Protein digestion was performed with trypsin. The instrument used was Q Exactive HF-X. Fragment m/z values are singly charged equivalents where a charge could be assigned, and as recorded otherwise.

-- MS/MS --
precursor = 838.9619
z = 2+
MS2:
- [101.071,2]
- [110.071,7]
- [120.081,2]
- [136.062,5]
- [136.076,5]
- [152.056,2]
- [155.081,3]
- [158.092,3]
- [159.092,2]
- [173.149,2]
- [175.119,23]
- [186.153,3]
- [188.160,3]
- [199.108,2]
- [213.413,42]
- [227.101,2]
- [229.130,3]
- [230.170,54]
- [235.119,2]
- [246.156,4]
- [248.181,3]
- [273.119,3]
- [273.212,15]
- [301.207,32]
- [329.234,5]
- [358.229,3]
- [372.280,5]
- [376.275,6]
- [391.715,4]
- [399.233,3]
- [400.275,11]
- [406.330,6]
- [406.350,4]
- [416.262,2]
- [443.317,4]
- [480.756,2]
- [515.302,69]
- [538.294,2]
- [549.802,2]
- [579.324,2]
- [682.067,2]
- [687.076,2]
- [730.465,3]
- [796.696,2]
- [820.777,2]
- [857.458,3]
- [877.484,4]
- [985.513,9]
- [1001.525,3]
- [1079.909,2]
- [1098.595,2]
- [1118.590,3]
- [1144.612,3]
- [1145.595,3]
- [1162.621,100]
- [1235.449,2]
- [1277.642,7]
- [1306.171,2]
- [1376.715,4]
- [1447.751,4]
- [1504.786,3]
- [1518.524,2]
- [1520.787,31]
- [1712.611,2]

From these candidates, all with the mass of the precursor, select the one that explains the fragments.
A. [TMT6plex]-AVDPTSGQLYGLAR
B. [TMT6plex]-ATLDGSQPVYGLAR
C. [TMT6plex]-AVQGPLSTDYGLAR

Candidate A, [TMT6plex]-AVDPTSGQLYGLAR. Matching the b and y ions to the spectrum gives 14 for A, 7 for B and 9 for C.

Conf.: confident
Annotation:
101.071,Imm-Q
136.076,Imm-Y
158.092,y1-NH3+
175.119,y1+
199.108,int(PT)
229.130,y2-NH3+
230.170,whole tag
246.156,y2+
273.119,int(SGQ)
273.212,a1+
301.207,b1+
372.280,a2+
399.233,y4-NH3+
400.275,b2+
416.262,y4+
515.302,b3+
579.324,y5+
857.458,b7+
877.484,y8+
985.513,b8+
1098.595,b9+
1144.612,y11-H2O+
1145.595,y11-NH3+
1162.621,y11+
1277.642,y12+
1376.715,y13+